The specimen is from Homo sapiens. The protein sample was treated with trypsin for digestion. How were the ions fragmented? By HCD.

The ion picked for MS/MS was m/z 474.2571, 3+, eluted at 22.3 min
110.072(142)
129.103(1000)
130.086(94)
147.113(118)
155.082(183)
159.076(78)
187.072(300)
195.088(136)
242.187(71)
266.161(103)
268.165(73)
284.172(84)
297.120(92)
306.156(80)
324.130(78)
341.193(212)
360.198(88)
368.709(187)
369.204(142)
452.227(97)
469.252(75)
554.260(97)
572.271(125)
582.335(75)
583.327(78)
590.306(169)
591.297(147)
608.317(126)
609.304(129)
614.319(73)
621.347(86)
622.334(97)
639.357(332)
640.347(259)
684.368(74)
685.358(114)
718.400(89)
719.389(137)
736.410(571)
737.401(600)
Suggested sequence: IKGEQ(deam)GAPGLQGHK
Match probability: 99%
Mods: deamidation on Q5; Formula: C61H101N19O20; Calculated mass: 1419.7470 Da; Error: +1.7 ppm; Share of listed intensity explained: 57%; From protein: Macrophage receptor MARCO (MARCO, Q9UEW3); Protein's organism: Homo sapiens; Observed mass: 1419.749 Da; Residues whose order the peaks leave open: I1-K2, G3-G6
What each peak is: {"129.103": "y1-H2O", "736.410": "y7", "639.357": "y6", "341.193": "y3", "368.709": "y7²⁺", "590.306": "int. PGLQGH", "110.072": "H immonium", "719.389": "y7-NH3", "147.113": "y1", "685.358": "b7", "266.161": "y2-H2O", "622.334": "y6-NH3", "452.227": "y4-NH3", "130.086": "y1-NH3", "360.198": "y7-NH3²⁺", "284.172": "y2", "469.252": "y4", "582.335": "y5", "268.165": "int. PGL", "614.319": "b6", "242.187": "b2"}